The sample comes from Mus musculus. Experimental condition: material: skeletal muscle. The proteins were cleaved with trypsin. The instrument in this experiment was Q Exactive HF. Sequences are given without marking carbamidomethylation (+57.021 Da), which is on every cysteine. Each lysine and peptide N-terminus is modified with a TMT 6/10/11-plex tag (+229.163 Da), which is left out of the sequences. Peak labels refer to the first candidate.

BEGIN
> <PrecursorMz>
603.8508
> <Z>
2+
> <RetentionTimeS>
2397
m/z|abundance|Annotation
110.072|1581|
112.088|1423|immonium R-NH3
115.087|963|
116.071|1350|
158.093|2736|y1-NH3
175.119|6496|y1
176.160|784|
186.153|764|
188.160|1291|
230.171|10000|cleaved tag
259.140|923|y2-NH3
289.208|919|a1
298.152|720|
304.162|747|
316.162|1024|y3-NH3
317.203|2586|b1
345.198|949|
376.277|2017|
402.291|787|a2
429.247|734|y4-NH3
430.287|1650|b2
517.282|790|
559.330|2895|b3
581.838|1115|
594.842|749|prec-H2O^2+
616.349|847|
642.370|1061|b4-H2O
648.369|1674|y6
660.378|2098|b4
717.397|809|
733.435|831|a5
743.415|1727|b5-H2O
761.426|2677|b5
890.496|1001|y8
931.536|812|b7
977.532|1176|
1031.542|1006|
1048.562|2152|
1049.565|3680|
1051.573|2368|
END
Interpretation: SIETTLGTR
Estimated confidence: 99%
Molecular formula: C48[13C]4H92N13[15N]O18
Share of listed intensity explained: 64%
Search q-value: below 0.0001
Precursor neutral mass: 1205.687 Da
Order taken from the database: L6-G7